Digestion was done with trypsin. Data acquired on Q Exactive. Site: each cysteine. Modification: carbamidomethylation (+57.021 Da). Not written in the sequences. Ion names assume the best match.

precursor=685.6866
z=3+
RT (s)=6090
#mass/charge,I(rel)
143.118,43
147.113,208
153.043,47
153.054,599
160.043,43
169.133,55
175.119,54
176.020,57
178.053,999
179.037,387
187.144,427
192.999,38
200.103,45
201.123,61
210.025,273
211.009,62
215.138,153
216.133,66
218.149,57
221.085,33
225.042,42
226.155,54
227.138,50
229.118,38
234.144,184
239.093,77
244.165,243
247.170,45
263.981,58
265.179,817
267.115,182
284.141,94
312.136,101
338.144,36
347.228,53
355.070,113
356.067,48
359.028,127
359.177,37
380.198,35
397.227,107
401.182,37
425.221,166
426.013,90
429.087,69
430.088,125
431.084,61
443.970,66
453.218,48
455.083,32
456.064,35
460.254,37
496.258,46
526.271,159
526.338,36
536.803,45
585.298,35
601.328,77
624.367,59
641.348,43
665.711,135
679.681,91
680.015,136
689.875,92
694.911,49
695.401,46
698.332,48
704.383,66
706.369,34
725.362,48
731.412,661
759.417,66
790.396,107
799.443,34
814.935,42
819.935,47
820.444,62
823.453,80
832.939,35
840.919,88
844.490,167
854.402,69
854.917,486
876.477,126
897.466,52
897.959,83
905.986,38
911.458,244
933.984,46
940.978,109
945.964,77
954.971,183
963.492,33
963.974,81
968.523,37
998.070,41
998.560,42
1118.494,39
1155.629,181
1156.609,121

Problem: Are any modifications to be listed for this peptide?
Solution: Yes. Reportable: cyclisation to pyroglutamate on the N-terminus.

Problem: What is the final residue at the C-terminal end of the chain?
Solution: Lysine (K)

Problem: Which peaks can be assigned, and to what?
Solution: 147.113 = y1; 234.144 = y2; 347.228 = y3; 536.803 = y9++; 601.328 = y10++; 725.362 = b6; 854.402 = b7; 698.332 = b11++; 790.396 = b13++; 854.917 = b14++; 911.458 = b15++; 954.971 = b16++; 216.133 = y2-H2O; 963.492 = y16-H2O++; 338.144 = b3-NH3; 945.964 = b16-H2O++; 679.681 = p-H2O+++; 680.015 = p-NH3+++

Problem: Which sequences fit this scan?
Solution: [-17.0265]-QSRLEQEEQQRLAELSK
Probability correct: 99%
Competing matches: n/a

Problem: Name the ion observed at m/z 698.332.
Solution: m/z 698.332 is due to b11++, that is, the first 11 residues (QSRLEQEEQQR), charge 2+.

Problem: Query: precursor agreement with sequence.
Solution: Since the calculated m/z is 685.6870, the error works out to -0.6 ppm.

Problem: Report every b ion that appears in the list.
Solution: b6, b7, b11, b13, b14, b15 and b16.

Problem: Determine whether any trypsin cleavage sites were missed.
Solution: 2 missed: after R3 and R11.